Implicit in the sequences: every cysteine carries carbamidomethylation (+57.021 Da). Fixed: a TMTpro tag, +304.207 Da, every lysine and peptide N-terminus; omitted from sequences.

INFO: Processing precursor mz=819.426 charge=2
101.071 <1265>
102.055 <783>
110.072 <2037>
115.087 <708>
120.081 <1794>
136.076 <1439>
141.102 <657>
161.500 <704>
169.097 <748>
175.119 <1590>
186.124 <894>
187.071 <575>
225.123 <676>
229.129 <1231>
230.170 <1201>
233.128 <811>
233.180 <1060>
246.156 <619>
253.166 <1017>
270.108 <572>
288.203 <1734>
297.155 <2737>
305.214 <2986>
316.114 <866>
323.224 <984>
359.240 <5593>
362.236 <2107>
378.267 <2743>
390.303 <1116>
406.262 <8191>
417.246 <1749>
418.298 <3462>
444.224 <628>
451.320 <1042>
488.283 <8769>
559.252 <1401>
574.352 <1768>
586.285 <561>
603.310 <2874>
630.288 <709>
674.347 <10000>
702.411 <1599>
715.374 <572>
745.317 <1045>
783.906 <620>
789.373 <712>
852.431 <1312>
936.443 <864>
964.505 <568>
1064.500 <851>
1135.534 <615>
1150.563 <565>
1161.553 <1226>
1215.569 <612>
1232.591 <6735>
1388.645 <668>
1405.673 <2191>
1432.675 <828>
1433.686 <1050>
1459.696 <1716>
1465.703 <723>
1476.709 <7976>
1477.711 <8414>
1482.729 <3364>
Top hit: TPAQFDADELRA (confidence 0.99)
PTMs: only the fixed ones
Calculated mass: 1636.8381 Da
Matched intensity: 56%
Bonds covered: 10 of 11
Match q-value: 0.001
Species: Homo sapiens
Measured neutral mass: 1636.837 Da
Matched peaks: 246.156 = y2, 359.240 = y3, 488.283 = y4, 603.310 = y5, 674.347 = y6, 789.373 = y7, 936.443 = y8, 1064.500 = y9, 1135.534 = y10, 1232.591 = y11, 406.262 = b1, 574.352 = b3, 702.411 = b4, 964.505 = b6, 1150.563 = b8, 229.129 = y2-NH3, 586.285 = y5-NH3, 1215.569 = y11-NH3, 378.267 = a1, 141.102 = int. PA-CO, 169.097 = int. PA, 187.071 = int. DA, 297.155 = int. PAQ, 316.114 = int. ADE, 444.224 = int. PAQF, 559.252 = int. PAQFD, 630.288 = int. PAQFDA, 101.071 = imm. Q, 102.055 = imm. E, 120.081 = imm. F, 305.214 = intact tag

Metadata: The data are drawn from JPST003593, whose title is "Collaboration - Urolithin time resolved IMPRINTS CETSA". The sample originates from Homo sapiens. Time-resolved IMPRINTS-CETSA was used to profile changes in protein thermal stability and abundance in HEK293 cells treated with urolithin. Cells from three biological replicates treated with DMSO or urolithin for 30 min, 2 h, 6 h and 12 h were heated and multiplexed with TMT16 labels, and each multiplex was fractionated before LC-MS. Sample details: strain: HEK293; material: cells; fraction: 2. Digest: trypsin. Instrument used: Q Exactive. Fragmentation used: HCD.